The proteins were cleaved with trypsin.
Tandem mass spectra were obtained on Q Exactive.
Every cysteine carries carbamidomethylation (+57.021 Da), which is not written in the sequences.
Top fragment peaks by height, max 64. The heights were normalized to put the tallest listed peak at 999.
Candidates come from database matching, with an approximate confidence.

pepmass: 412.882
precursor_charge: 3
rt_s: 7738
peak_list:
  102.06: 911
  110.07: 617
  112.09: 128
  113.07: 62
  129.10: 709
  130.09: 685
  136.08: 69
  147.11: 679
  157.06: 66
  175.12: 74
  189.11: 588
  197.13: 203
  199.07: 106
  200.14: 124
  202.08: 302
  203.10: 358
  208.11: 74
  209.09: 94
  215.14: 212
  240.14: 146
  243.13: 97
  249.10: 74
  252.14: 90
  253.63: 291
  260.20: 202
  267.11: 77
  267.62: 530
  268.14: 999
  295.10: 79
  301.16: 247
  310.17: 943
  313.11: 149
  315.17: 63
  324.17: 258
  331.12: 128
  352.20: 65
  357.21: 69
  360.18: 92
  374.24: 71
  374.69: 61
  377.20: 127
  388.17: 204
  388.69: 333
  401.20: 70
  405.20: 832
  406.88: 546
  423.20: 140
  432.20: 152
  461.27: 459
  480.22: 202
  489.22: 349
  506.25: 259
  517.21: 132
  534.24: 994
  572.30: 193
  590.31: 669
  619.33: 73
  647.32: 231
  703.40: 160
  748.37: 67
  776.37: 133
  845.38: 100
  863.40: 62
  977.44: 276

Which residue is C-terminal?
That is lysine (K).

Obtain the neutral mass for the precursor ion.
The calculation (m/z − 1.00728) × 3 returns 1235.624 Da.

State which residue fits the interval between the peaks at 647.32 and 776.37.
The observed gap, 129.05, agrees with the residue mass of glutamate (E), 129.04.

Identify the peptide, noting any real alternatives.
{"[Gln->pyro-Glu]-QRHEIESNLK": "99%"}

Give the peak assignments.
102.06,imm E
110.07,imm H
112.09,imm R-NH3
129.10,y1-H2O
130.09,y1-NH3
147.11,y1
202.08,int(SN)
203.10,b3++
215.14,int(EI-CO)
240.14,a2
243.13,int(EI)
249.10,int(HE-H2O)
260.20,y2
267.11,int(HE)
267.62,b4++
268.14,b2
313.11,int(ESN-H2O)
315.17,int(SNL)
324.17,b5++
331.12,int(ESN)
352.20,y6++
357.21,y3-NH3
374.24,y3
377.20,a3
388.17,b3-NH3
388.69,b6++
405.20,b3
406.88,parent-H2O+++
423.20,b7-H2O++
432.20,b7++
461.27,y4
480.22,b8-H2O++
489.22,b8++
506.25,a4
517.21,b4-NH3
534.24,b4
572.30,y5-H2O
590.31,y5
619.33,a5
647.32,b5
703.40,y6
748.37,a6
776.37,b6
845.38,b7-H2O
863.40,b7
977.44,b8